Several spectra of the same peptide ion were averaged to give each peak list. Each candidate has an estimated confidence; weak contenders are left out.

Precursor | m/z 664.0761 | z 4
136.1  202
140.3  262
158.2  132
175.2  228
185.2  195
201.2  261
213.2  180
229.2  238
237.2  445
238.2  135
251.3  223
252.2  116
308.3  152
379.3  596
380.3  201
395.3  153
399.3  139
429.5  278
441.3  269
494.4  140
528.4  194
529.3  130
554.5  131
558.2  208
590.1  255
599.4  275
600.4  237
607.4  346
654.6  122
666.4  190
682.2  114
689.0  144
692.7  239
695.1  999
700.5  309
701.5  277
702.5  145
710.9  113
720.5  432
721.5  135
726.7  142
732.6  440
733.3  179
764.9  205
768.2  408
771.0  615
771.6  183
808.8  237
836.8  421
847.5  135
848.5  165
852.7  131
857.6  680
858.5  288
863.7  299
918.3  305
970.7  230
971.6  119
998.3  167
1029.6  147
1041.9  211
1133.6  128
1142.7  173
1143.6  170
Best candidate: ETLDLSC(+57.02)YHNLEAHLHLLDGFR (confident)
Formula: C117H177N33O36S; Theoretical neutral mass: 2652.2755 Da; Share of listed intensity explained: 58%; Backbone bonds with an ion: 18 of 21
Annotation:
| m/z | ion |
|---|---|
| 175.2 | y1 |
| 379.3 | y3 |
| 494.4 | y4 |
| 607.4 | y5 |
| 720.5 | y6 |
| 857.6 | y7 |
| 429.5 | y7++ |
| 970.7 | y8 |
| 590.1 | y10++ |
| 654.6 | y11++ |
| 710.9 | y12++ |
| 768.2 | y13++ |
| 836.8 | y14++ |
| 558.2 | y14+++ |
| 918.3 | y15++ |
| 998.3 | y16++ |
| 1041.9 | y17++ |
| 695.1 | y17+++ |
| 732.6 | y18+++ |
| 771.0 | y19+++ |
| 808.8 | y20+++ |
| 158.2 | y1-NH3 |
| 213.2 | b2-H2O |
| 441.3 | b4-H2O |
| 554.5 | y9++ or b5-H2O |
| 136.1 | imm(Y) |
| 380.3 | y3 M+1 |
| 721.5 | y6 M+1 |
| 858.5 | y7 M+1 |
| 971.6 | y8 M+1 |

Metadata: Species sampled: Zea mays. Precursors were fragmented using HCD. Low-resolution MS/MS; allow 0.5 m/z on fragment masses.